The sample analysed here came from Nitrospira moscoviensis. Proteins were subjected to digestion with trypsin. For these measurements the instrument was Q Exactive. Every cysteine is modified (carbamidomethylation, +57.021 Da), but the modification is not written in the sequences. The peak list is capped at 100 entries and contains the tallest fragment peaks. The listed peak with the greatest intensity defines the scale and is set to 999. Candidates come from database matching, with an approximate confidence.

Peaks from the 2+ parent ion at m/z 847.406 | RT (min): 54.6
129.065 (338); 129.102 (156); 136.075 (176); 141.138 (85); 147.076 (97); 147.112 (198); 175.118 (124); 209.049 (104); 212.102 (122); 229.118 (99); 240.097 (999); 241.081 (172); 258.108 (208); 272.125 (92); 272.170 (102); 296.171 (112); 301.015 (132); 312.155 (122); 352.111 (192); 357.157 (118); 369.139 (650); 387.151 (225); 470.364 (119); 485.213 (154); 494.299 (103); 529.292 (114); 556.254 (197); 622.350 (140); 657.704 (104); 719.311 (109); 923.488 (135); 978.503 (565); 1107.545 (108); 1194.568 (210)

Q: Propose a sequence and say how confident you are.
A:
* EQELSEPMQQAYLK, probability 99%

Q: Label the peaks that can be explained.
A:
- b2-H2O, 240.097
- b3-H2O, 369.139
- y8, 978.503
- b3, 387.151
- y10, 1194.568
- b2, 258.108
- y1, 147.112
- int(PMQQA), 556.254
- immonium Y, 136.075
- b2-NH3, 241.081
- y1-H2O, 129.102
- int(PMQQ), 485.213
- y5, 622.350
- int(PMQ), 357.157
- int(PMQQAY), 719.311
- y9, 1107.545
- y4, 494.299

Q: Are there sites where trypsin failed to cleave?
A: There are none.

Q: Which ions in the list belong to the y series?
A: y1, y4, y5, y8, y9 and y10.

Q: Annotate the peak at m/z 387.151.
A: The ion observed at m/z 387.151 is b3. It represents the first 3 residues (EQE), charge 1+.